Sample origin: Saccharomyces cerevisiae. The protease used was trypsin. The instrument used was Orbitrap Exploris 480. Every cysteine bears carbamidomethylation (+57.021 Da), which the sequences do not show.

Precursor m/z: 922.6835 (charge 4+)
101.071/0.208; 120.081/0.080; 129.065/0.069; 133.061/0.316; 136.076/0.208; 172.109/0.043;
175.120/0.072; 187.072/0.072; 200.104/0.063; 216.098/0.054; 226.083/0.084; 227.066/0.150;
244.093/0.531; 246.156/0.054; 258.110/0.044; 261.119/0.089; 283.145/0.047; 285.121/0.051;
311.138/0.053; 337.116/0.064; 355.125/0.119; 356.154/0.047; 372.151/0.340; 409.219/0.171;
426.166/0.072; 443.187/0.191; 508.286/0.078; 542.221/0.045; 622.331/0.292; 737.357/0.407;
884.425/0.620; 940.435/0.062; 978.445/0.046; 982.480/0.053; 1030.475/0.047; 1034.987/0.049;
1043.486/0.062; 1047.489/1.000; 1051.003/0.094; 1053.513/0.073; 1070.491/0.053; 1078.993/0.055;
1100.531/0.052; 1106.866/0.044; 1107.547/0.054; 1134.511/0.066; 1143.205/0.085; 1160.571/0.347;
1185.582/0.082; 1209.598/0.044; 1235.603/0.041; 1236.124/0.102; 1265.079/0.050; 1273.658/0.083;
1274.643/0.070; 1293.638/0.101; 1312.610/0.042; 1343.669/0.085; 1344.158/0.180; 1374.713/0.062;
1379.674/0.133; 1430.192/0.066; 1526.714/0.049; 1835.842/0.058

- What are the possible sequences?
  DQQAGESNTATDTGVIHKSDEETLIYFDNVYAR
P(correct): 0.99
Other contenders: nothing close

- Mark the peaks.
  1047.489 -> y8; 884.425 -> y7; 244.093 -> b2; 737.357 -> y6; 1160.571 -> y9; 372.151 -> b3; 622.331 -> y5; 136.076 -> immonium Y; 101.071 -> immonium Q; 443.187 -> b4; 409.219 -> y3; 227.066 -> b2-NH3; 355.125 -> b3-NH3; 226.083 -> b2-H2O; 1273.658 -> y10; 120.081 -> immonium F; 508.286 -> y4; 187.072 -> internal GE; 426.166 -> b4-NH3; 175.120 -> y1; 129.065 -> internal AG; 200.104 -> internal QA; 1374.713 -> y11; 1835.842 -> b18-H2O; 216.098 -> a2; 246.156 -> y2; 311.138 -> internal YF; 283.145 -> internal YF-CO; 258.110 -> internal AGE; 172.109 -> internal QA-CO; 1312.610 -> b25-NH3(2+)

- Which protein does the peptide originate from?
  Mitochondrial escape protein 2 (YME2, P32843), residues 53 to 85.